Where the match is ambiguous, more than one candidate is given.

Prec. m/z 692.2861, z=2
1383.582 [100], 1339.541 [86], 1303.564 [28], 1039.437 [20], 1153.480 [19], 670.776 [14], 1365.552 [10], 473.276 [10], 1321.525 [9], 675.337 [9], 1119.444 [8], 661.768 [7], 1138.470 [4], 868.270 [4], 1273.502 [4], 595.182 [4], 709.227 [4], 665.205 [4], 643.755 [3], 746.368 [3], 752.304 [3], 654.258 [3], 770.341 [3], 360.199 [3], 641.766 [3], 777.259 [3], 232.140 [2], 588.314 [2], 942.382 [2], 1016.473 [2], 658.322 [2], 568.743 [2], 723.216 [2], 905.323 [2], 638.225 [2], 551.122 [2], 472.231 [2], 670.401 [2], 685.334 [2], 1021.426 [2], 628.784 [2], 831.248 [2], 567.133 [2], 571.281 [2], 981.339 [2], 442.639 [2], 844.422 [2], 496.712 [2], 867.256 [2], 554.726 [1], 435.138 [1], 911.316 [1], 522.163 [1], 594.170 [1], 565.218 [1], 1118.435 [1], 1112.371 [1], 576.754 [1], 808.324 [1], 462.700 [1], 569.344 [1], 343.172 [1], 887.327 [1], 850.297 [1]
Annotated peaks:
232.14  y2
360.20  y3
473.28  y4
588.31  y5
675.34  y6
746.37  y7
942.38  y9
1039.44  y10
1153.48  y11
641.77  y12^2
709.23  b7
343.17  y3-NH3
571.28  y5-NH3
658.32  y6-NH3
1021.43  y10-H2O
Possible sequences:
  TENPGDASDLQGR and an aluminium ion in place of three protons (+23.958 Da), position not fixed by the fragments (prob. 0.90)
Source protein: Periplakin (PPL, O60437) | Position in protein: 493-505 | Measured neutral mass: 1382.558 Da

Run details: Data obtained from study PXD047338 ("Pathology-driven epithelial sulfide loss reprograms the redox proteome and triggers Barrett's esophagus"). Derived from Homo sapiens. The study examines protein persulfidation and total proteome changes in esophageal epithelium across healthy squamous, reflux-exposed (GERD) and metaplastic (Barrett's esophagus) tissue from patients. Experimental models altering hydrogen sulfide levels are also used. Biopsies lysed in HEN buffer with NBF-Cl; persulfidated proteins enriched (dimedone-based switch) or total proteome after methanol/chloroform precipitation; trypsin digestion, HLB desalting; nanoLC C18 gradient, timsTOF Pro 2 PASEF DDA; PEAKS Online. Conditions of this sample: material: esophageal biopsy. Protease used: trypsin. Instrument: timsTOF Pro 2.